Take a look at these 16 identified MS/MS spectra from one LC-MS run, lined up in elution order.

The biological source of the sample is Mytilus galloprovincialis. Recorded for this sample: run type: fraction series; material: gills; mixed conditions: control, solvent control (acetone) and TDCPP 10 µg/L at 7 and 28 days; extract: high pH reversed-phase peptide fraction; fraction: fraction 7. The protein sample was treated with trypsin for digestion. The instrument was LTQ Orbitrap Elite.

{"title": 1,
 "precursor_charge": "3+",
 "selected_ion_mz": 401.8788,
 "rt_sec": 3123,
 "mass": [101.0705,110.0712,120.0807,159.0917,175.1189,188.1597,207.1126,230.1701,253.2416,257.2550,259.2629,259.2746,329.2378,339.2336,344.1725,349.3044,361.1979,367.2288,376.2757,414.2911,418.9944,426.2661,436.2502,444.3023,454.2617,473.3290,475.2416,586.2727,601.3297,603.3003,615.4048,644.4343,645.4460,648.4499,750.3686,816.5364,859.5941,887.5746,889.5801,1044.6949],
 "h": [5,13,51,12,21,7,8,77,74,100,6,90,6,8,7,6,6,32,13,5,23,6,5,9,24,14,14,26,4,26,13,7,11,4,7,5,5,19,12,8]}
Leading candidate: [+229.1629]-HSFQNWR (firm, 99%)
Chemical formula: C52[13C]4H79N16[15N]O13 | Precursor error: -0.2 ppm | Organism: Mytilus galloprovincialis
What each peak is: {"tag ion": 230.1701, "F immonium": 120.0807, "b1": 367.2288, "y4-NH3": 586.2727, "y4": 603.3003, "b2": 454.2617, "y1": 175.1189, "y3": 475.2416, "H immonium": 110.0712, "W immonium": 159.0917, "a1": 339.2336, "y2-NH3": 344.1725, "y5": 750.3686, "y2": 361.1979, "a2": 426.2661, "b2-H2O": 436.2502, "Q immonium": 101.0705, "b3": 601.3297}

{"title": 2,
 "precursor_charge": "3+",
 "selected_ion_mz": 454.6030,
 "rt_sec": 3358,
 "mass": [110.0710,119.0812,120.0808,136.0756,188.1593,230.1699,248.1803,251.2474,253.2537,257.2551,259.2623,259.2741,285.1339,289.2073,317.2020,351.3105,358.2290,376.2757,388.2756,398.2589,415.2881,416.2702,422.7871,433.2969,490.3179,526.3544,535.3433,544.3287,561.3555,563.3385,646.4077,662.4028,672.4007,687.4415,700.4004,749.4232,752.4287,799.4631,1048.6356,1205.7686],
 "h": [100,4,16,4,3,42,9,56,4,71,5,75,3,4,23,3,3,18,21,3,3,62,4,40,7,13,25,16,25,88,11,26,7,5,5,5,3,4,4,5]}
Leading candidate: [+229.1629]-SVFHTQGK[+229.1629] (firm, 99%)
Chemical formula: C56[13C]8H102N14[15N]2O16 | Precursor error: +0.2 ppm | Organism: Mytilus galloprovincialis
What each peak is: {"H immonium": 110.0710, "b3": 563.3385, "b2": 416.2702, "tag ion": 230.1699, "y2": 433.2969, "y4": 662.4028, "y3": 561.3555, "a3": 535.3433, "b1": 317.2020, "a2": 388.2756, "y1": 376.2757, "y3-NH3": 544.3287, "F immonium": 120.0808, "a4": 672.4007, "b4": 700.4004, "a1": 289.2073, "y5": 799.4631, "y2-H2O": 415.2881, "internal-FH": 285.1339, "b2-H2O": 398.2589}

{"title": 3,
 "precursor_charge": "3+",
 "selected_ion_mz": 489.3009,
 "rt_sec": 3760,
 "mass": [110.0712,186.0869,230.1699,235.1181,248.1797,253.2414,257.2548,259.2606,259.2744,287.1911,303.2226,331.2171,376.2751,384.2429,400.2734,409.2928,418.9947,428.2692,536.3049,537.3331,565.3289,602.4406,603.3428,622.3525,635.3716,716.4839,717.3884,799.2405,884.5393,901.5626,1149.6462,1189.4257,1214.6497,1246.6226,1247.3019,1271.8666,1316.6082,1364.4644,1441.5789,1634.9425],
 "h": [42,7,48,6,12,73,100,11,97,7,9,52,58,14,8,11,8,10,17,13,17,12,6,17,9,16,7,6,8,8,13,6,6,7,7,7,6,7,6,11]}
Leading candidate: [+229.1629]-TPHGQNLLK[+229.1629] (firm, 99%)
Chemical formula: C60[13C]8H114N16[15N]2O17 | Precursor error: -0.7 ppm
What each peak is: {"y1": 376.2751, "b1": 331.2171, "tag ion": 230.1699, "H immonium": 110.0712, "b3": 565.3289, "b4": 622.3525, "y4": 716.4839, "a3": 537.3331, "y3": 602.4406, "b2": 428.2692, "a1": 303.2226, "y6": 901.5626, "y6-NH3": 884.5393, "a2": 400.2734}

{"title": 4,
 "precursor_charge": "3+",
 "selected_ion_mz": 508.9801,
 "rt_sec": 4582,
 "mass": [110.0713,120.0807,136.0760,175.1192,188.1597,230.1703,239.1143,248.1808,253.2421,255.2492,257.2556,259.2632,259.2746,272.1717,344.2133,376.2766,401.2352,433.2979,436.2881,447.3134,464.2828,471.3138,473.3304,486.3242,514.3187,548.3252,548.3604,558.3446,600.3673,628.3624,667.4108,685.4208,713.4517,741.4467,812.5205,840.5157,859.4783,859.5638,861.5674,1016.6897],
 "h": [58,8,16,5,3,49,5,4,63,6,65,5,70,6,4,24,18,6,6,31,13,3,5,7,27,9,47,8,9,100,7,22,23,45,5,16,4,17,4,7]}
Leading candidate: [+229.1629]-NGINLVHTAK[+229.1629] (firm, 99%)
Chemical formula: C62[13C]8H119N17[15N]2O18 | Precursor error: -0.3 ppm | Organism: Mytilus galloprovincialis
What each peak is: {"b4": 628.3624, "H immonium": 110.0713, "tag ion": 230.1703, "y3": 548.3604, "b5": 741.4467, "y2": 447.3134, "b3": 514.3187, "y1": 376.2766, "a5": 713.4517, "y4": 685.4208, "b2": 401.2352, "b6": 840.5157, "a4": 600.3673, "y4-H2O": 667.4108, "a3": 486.3242, "internal-HT": 239.1143, "a6": 812.5205, "b1": 344.2133}

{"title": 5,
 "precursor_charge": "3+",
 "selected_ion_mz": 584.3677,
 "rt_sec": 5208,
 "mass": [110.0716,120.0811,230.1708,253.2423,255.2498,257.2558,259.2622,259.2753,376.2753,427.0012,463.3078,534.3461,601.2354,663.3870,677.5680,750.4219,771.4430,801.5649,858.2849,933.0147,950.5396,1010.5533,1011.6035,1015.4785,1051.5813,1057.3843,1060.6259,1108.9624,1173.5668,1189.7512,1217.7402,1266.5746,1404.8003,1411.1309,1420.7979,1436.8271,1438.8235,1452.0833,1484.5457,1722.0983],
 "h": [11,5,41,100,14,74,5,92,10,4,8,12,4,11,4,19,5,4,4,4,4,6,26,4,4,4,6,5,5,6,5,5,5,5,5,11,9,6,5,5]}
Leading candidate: [+229.1629]-K[+229.1629]LTSLSEASK[+229.1629] (good, 90%)
Chemical formula: C69[13C]12H142N15[15N]3O23 | Precursor error: +0.2 ppm | Organism: Mytilus galloprovincialis
What each peak is: {"tag ion": 230.1708, "y5": 750.4219, "y3": 534.3461, "y4": 663.3870, "y1": 376.2753, "y2": 463.3078, "a7": 1189.7512, "b7": 1217.7402, "y7": 950.5396, "y8": 1051.5813, "b3": 801.5649}

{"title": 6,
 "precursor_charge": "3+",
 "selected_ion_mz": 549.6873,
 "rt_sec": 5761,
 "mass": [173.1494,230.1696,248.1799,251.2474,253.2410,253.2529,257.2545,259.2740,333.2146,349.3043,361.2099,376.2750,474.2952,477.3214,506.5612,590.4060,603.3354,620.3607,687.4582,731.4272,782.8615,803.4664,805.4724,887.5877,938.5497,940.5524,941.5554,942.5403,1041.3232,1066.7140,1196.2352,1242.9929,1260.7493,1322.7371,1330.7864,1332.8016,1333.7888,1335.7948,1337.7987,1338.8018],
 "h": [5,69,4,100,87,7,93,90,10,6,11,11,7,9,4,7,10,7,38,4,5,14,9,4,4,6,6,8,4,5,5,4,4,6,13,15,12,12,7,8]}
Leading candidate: [+229.1629]-MIEK[+229.1629]PITK[+229.1629] (good, 90%)
Chemical formula: C67[13C]12H138N13[15N]3O18S | Precursor error: -0.5 ppm | Organism: Mytilus galloprovincialis
What each peak is: {"tag ion": 230.1696, "y4": 687.4582, "b1": 361.2099, "y1": 376.2750, "b3": 603.3354, "a1": 333.2146, "y2": 477.3214, "b2": 474.2952, "y3": 590.4060}

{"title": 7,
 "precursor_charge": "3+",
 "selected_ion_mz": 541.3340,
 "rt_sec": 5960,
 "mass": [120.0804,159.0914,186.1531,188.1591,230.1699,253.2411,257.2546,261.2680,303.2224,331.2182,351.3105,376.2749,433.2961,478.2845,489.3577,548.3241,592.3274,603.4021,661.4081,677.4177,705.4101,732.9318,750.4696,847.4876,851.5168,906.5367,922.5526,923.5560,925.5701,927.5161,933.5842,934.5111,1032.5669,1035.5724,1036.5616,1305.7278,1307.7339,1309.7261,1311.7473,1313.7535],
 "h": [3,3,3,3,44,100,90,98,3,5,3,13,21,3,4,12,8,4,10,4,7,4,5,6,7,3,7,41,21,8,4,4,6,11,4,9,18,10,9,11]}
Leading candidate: [+229.1629]-K[+229.1629]TSWLDGK[+229.1629] (good, 90%)
Chemical formula: C66[13C]12H127N14[15N]3O19 | Precursor error: -0.4 ppm | Organism: Mytilus galloprovincialis
What each peak is: {"tag ion": 230.1699, "y2": 433.2961, "y1": 376.2749, "y3": 548.3241, "y7": 1035.5724, "y4": 661.4081, "y5": 847.4876, "y6": 934.5111, "W immonium": 159.0914}

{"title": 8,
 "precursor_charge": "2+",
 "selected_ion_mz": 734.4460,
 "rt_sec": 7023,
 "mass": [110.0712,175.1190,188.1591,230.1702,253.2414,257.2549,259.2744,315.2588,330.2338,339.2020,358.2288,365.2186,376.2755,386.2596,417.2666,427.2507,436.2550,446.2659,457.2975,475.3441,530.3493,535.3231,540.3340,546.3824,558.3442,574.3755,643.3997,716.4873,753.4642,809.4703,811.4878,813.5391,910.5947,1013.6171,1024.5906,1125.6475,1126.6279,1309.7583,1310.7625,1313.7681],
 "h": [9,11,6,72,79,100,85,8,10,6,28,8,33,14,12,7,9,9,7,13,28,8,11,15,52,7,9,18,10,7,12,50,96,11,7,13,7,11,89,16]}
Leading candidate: [+229.1629]-LGGVSPAVNVVAR (good, 90%)
Chemical formula: C62[13C]4H115N18[15N]O18 | Precursor error: +0.2 ppm | Organism: Mytilus galloprovincialis
What each peak is: {"tag ion": 230.1702, "y5": 558.3442, "y12": 1125.6475, "b7": 811.4878, "y1": 175.1190, "b5": 643.3997, "a1": 315.2588, "b9": 1024.5906, "b3": 457.2975}

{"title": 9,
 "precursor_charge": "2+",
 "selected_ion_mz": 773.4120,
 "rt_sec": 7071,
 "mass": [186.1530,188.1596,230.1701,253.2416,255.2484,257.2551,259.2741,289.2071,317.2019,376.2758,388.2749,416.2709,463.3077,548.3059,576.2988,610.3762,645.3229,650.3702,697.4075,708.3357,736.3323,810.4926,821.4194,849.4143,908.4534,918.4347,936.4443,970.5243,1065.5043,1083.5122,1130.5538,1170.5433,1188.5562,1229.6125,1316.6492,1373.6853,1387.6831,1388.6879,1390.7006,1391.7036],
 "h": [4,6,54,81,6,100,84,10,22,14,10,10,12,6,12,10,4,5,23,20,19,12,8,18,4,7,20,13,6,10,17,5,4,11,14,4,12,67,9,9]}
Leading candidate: [+229.1629]-SVC[+57.0215]C[+57.0215]LSFSK[+229.1629] (firm, 99%)
Chemical formula: C61[13C]8H114N14[15N]2O19S2 | Precursor error: -0.1 ppm | Organism: Mytilus galloprovincialis
What each peak is: {"tag ion": 230.1701, "y4": 697.4075, "b1": 317.2019, "b6": 936.4443, "a4": 708.3357, "b4": 736.3323, "b5": 849.4143, "y7": 1130.5538, "y1": 376.2758, "y6": 970.5243, "y5": 810.4926, "b3": 576.2988, "y2": 463.3077, "y8": 1229.6125, "b7": 1083.5122, "a1": 289.2071, "y3": 610.3762, "a2": 388.2749, "b2": 416.2709, "a5": 821.4194, "b6-H2O": 918.4347, "b7-H2O": 1065.5043, "a3": 548.3059, "b8": 1170.5433, "a6": 908.4534}

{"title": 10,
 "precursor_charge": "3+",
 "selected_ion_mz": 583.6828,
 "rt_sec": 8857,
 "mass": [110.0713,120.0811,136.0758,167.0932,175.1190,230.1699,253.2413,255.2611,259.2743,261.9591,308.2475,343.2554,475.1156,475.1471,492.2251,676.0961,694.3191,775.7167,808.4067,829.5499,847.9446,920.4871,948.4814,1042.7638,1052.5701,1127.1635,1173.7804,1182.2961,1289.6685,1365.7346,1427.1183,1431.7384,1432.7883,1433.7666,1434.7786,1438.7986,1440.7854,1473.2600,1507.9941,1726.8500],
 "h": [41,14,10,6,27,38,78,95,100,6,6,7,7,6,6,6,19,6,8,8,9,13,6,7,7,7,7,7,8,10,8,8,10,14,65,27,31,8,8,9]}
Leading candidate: [+229.1629]-LK[+229.1629]ELLTTMGER (good, 90%)
Chemical formula: C71[13C]8H139N17[15N]2O22S | Precursor error: -0.4 ppm | Organism: Mytilus galloprovincialis
What each peak is: {"tag ion": 230.1699, "y1": 175.1190, "y6": 694.3191, "y8": 920.4871, "b3": 829.5499, "b1": 343.2554, "y4": 492.2251}

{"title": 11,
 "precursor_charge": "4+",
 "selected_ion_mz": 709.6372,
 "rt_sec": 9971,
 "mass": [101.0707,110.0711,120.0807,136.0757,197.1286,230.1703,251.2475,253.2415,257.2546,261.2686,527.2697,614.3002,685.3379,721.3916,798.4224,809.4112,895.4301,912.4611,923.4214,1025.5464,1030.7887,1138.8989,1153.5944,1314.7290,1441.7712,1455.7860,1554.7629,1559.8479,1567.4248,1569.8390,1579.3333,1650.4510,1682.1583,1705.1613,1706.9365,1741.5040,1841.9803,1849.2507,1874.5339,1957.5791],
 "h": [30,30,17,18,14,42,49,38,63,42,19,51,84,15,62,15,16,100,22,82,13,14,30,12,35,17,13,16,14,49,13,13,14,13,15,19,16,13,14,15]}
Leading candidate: [+229.1629]-EIDRLEQSIQQLQLNLASSHQR (good, 90%)
Chemical formula: C117[13C]4H204N37[15N]O40 | Precursor error: -0.2 ppm | Organism: Mytilus galloprovincialis
What each peak is: {"y8": 912.4611, "y6": 685.3379, "y9": 1025.5464, "y7": 798.4224, "y5": 614.3002, "b11": 1569.8390, "tag ion": 230.1703, "b10": 1441.7712, "H immonium": 110.0711, "Q immonium": 101.0707, "y10": 1153.5944, "y4": 527.2697, "y8-NH3": 895.4301, "b10++": 721.3916}

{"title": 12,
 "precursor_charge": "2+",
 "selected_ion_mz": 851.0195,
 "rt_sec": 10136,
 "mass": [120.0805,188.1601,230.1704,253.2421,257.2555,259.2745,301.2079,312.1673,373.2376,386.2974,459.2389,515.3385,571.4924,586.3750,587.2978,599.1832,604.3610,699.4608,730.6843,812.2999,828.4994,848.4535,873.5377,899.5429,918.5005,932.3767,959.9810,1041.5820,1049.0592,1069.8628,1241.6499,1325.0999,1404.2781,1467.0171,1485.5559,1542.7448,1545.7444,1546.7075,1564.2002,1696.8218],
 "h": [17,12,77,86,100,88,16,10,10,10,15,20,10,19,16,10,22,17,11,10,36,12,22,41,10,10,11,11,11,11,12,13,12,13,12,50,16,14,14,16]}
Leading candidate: [+229.1629]-ALTALEAVVNNK[+229.1629] (firm, 99%)
Chemical formula: C70[13C]8H135N17[15N]2O22 | Precursor error: +0.4 ppm
What each peak is: {"tag ion": 230.1704, "b7": 899.5429, "b6": 828.4994, "y3": 604.3610, "y6": 873.5377, "b3": 515.3385, "b4": 586.3750, "b5": 699.4608, "b1": 301.2079, "a2": 386.2974}

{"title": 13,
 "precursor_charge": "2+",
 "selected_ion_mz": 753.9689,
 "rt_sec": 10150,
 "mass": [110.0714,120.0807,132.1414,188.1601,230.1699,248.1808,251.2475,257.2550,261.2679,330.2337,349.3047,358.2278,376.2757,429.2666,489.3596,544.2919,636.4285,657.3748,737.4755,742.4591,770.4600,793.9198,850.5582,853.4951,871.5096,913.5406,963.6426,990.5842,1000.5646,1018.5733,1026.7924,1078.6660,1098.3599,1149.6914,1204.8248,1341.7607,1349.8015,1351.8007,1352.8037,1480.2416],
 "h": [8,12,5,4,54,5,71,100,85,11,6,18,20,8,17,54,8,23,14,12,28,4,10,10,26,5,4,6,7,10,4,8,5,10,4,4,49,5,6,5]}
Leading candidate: [+229.1629]-QADLLTFIK[+229.1629] (firm, 99%)
Chemical formula: C65[13C]8H121N13[15N]2O18 | Precursor error: +0.6 ppm | Organism: Mytilus galloprovincialis
What each peak is: {"tag ion": 230.1699, "b3": 544.2919, "b5": 770.4600, "b6": 871.5096, "b4": 657.3748, "y1": 376.2757, "b1": 358.2278, "y2": 489.3596, "y4": 737.4755, "F immonium": 120.0807, "a1": 330.2337, "b7": 1018.5733, "b6-H2O": 853.4951, "y5": 850.5582, "y7": 1078.6660, "y3": 636.4285, "b2": 429.2666, "b7-H2O": 1000.5646, "a7": 990.5842, "y6": 963.6426}

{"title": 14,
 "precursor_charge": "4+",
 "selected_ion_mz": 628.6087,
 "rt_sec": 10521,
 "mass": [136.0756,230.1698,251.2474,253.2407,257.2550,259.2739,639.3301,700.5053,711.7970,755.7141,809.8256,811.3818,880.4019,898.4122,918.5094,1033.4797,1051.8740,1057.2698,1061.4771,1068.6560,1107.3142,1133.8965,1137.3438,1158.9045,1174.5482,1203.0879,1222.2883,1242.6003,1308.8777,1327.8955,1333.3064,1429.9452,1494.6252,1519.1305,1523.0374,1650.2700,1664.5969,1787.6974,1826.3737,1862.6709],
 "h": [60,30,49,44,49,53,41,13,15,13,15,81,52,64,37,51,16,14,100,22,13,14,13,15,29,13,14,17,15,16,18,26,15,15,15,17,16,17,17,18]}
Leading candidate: [+229.1629]-FFDGDSYIILNTYK[+229.1629]K[+229.1629] (good, 90%)
Chemical formula: C111[13C]12H186N21[15N]3O31 | Precursor error: +1.1 ppm | Organism: Mytilus galloprovincialis
What each peak is: {"b7": 1061.4771, "b5": 811.3818, "b6": 898.4122, "Y immonium": 136.0756, "b6-H2O": 880.4019, "a7": 1033.4797, "b3": 639.3301, "tag ion": 230.1698, "b8": 1174.5482}

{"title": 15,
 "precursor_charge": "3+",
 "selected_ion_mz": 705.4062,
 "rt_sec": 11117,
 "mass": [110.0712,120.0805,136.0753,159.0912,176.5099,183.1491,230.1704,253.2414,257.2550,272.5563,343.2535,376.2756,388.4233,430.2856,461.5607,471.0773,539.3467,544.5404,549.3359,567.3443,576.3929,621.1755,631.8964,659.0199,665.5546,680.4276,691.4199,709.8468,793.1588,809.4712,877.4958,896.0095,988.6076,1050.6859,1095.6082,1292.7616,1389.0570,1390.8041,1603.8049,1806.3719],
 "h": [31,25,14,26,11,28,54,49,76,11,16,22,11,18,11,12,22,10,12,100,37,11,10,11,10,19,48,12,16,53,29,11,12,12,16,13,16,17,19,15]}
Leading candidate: [+229.1629]-LSHIEPIAFWDSLK[+229.1629] (firm, 99%)
Chemical formula: C95[13C]8H158N20[15N]2O25 | Precursor error: -0.5 ppm | Organism: Mytilus galloprovincialis
What each peak is: {"b3": 567.3443, "tag ion": 230.1704, "b5": 809.4712, "y4": 691.4199, "y3": 576.3929, "H immonium": 110.0712, "y5": 877.4958, "W immonium": 159.0912, "F immonium": 120.0805, "a3": 539.3467, "y1": 376.2756, "b4": 680.4276, "b2": 430.2856, "y7": 1095.6082, "b1": 343.2535, "b3-H2O": 549.3359}

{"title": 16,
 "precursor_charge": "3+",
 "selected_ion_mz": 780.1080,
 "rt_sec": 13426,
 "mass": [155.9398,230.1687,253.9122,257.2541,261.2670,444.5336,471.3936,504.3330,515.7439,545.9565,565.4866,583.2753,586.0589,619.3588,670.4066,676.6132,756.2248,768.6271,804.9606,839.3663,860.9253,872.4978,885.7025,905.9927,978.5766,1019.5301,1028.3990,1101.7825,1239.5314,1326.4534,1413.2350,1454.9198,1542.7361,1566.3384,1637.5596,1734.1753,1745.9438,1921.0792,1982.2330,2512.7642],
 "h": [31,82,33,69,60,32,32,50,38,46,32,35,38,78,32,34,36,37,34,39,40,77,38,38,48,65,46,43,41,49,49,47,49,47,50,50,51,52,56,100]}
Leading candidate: [+229.1629]-AALAGGTTM[+15.9949]IIDFVLDQK[+229.1629] (good, 90%)
Chemical formula: C99[13C]8H178N22[15N]2O31S | Precursor error: +0.1 ppm | Organism: Mytilus galloprovincialis
What each peak is: {"tag ion": 230.1687, "y3": 619.3588, "b8": 872.4978, "b9": 1019.5301, "y2": 504.3330, "y6": 978.5766, "b6": 670.4066}